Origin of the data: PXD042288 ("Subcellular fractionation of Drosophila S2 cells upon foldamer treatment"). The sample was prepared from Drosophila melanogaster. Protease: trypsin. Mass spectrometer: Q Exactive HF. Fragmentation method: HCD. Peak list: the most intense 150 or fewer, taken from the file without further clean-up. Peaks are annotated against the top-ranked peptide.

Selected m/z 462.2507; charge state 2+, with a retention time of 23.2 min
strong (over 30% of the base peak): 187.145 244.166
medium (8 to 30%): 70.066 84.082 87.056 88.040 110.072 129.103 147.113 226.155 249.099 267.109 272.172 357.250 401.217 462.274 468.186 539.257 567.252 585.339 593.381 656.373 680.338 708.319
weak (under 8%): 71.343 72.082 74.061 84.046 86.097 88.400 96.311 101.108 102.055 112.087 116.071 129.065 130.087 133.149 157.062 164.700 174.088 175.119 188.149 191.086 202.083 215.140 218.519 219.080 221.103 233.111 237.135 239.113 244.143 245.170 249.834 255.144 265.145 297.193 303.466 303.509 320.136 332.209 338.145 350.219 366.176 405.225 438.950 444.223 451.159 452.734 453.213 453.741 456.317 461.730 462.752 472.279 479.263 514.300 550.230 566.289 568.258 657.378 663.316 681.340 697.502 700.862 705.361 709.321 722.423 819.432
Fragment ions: 244.166: y2; 567.252: b5; 680.338: b6; 70.066: imm(P); 226.155: y2-H2O; 84.082: imm(K-NH3); 468.186: b4; 129.103: y1-H2O; 249.099: EH-H2O internal; 147.113: y1; 267.109: EH internal; 110.072: imm(H); 87.056: a1; 357.250: y3; 539.257: a5; 593.381: y5; 174.088: a2; 568.258: b5 13C; 405.225: y7^2; 366.176: EHV internal; 202.083: b2; 86.097: imm(L/I); 350.219: HVI internal; 245.170: y2 13C; 722.423: y6; 130.087: y1-NH3; 456.317: y4; 681.340: b6 13C; 550.230: b5-NH3; 663.316: b6-NH3; 453.213: SEHV internal; 102.055: imm(E); 453.741: parent-NH3^2; 101.108: imm(K); 479.263: EHVI internal; 297.193: y5^2; 451.159: b4-NH3; 72.082: imm(V); 237.135: HV internal; 239.113: EH-CO internal; 84.046: imm(E-H2O)
Proposed peptide: NSEHVIPK, probability 99%
Mods: none | Elemental formula: C40H66N12O13 | Mass error: -0.4 ppm | Intensity explained: 61% | Cleavages seen: 7 of 7 | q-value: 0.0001 | Order not shown by the fragments: none